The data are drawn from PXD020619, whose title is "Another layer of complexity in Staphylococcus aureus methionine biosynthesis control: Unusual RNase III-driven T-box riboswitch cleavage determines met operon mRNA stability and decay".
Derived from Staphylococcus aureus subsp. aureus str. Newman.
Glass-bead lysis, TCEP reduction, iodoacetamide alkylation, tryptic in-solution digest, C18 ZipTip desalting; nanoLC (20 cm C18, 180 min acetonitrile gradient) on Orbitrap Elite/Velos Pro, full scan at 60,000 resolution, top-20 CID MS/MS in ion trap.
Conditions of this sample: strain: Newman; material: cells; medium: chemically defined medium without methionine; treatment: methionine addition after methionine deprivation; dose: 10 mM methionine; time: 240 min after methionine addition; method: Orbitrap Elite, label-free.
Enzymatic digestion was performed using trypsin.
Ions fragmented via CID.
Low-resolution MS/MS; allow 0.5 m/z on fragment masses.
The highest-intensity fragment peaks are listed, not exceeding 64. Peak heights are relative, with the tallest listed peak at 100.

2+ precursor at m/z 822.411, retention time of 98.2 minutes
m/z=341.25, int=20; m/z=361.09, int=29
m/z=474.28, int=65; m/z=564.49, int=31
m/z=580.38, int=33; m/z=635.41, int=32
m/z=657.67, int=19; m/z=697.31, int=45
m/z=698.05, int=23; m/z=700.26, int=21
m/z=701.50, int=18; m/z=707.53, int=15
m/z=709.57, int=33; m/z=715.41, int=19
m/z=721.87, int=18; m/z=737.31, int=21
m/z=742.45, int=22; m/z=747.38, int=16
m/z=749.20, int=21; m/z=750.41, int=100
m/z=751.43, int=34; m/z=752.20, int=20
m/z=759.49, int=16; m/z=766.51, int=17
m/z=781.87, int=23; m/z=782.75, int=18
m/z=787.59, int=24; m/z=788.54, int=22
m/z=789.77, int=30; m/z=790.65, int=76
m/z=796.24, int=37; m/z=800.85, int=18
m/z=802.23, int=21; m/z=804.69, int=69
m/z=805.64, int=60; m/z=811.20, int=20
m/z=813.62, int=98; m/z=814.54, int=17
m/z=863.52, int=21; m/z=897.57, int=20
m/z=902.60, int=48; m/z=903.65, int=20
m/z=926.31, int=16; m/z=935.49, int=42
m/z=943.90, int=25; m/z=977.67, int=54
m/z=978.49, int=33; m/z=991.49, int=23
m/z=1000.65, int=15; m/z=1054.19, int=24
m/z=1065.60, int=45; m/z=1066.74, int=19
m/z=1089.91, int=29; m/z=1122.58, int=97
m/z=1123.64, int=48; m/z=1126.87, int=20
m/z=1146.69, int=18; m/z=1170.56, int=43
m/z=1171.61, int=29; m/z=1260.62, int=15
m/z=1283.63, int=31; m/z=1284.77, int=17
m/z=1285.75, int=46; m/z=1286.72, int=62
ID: (+57.02)-STLYGYNSNIIWR (0.75)
Peak labels:
  361.09 y2
  474.28 y3
  902.60 y7
  1065.60 y8
  1122.58 y9
  1285.75 y10
  750.41 y12++
  742.45 b6
  1170.56 b10
  1283.63 b11
  341.25 b3-H2O
  926.31 b8-NH3
  813.62 prec-H2O++
  903.65 y7 M+1
  1066.74 y8 M+1
  1123.64 y9 M+1
  1171.61 b10 M+1
  1284.77 b11 M+1